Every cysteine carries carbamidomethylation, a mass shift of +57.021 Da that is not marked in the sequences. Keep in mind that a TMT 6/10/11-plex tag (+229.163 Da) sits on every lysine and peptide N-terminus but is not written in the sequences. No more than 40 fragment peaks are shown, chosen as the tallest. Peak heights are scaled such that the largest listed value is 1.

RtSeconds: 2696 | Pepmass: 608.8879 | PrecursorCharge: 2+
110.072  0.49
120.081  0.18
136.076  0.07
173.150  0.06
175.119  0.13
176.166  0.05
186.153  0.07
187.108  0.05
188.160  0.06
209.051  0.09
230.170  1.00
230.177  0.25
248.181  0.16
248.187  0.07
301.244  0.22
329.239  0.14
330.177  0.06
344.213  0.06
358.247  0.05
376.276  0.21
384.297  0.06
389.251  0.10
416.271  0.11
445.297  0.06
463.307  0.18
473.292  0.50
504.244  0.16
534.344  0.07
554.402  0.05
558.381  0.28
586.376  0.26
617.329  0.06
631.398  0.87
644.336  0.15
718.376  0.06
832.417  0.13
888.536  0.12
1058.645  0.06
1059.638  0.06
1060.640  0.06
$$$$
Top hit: VSGIPASK
Match probability: 0.99
Runners-up: n/a
PTMs: only the fixed ones; Formula: C49[13C]8H99N11[15N]2O15; Theoretical neutral mass: 1215.7593 Da; Share of listed intensity explained: 58%; Bond coverage: 7 of 7; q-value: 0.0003; Measured neutral mass: 1215.761 Da; Residues the ladder does not order: none
Fragment matches:
376.276: y1
463.307: y2
534.344: y3
631.398: y4
888.536: y7
329.239: b1
416.271: b2
473.292: b3
586.376: b4
301.244: a1
445.297: a3
558.381: a4
230.170: cleaved tag
Probably co-isolated: NCLTNFHGM[+15.9949]DLTR, charge 3, m/z 608.63; its peaks: y1 175.119, y3 389.251, b2 504.244, b3 617.329, b4 718.376, b5 832.417

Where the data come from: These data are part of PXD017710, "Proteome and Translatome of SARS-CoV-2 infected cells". Organism(s): Homo sapiens. Digested with trypsin. How were the spectra acquired? On Q Exactive HF, using HCD.